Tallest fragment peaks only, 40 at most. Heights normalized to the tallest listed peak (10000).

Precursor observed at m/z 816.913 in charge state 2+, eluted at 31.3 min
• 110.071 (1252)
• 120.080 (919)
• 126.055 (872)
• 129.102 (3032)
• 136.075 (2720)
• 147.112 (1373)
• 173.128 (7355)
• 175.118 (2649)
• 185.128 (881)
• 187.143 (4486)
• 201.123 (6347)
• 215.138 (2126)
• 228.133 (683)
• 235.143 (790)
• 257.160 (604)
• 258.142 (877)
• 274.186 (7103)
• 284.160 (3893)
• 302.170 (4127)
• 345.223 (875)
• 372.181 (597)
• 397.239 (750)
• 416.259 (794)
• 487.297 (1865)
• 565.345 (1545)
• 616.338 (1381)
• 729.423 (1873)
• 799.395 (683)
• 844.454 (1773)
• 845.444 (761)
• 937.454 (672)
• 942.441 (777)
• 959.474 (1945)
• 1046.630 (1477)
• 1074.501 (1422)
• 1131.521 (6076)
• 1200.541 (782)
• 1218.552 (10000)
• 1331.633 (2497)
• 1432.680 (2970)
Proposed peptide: TVTLSGDDDLEAAAVR (strong, 90%)
Modified residues: none
Elemental formula: C67H113N19O28
Theoretical neutral mass: 1631.8002 Da
Bonds covered: 14 of 15
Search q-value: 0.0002
Observed mass: 1631.811 Da
Order not shown by the fragments: T1-V2
Identified fragments: 175.118 -> y1 +R, 274.186 -> y2 +V, 345.223 -> y3 +A, 416.259 -> y4 +A, 487.297 -> y5 +A, 616.338 -> y6 +E, 729.423 -> y7 +L, 844.454 -> y8 +D, 959.474 -> y9 +D, 1074.501 -> y10 +D, 1131.521 -> y11 +G, 1218.552 -> y12 +S, 1331.633 -> y13 +L, 1432.680 -> y14 +T, 201.123 -> b2 +TV, 302.170 -> b3 +T, 257.160 -> y2-NH3, 942.441 -> y9-NH3, 1200.541 -> y12-H2O, 284.160 -> b3-H2O, 397.239 -> b4-H2O, 173.128 -> a2, 187.143 -> int TL-CO, 215.138 -> int TL, 258.142 -> int LSG

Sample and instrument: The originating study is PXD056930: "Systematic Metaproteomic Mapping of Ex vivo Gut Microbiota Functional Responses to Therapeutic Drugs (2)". Sample conditions: organism: human gut metagenome; material: feces (ex vivo cultured gut microbiota). Proteins were proteolysed with trypsin. The mass spectrometer used was Orbitrap Exploris 480, with HCD as the fragmentation method.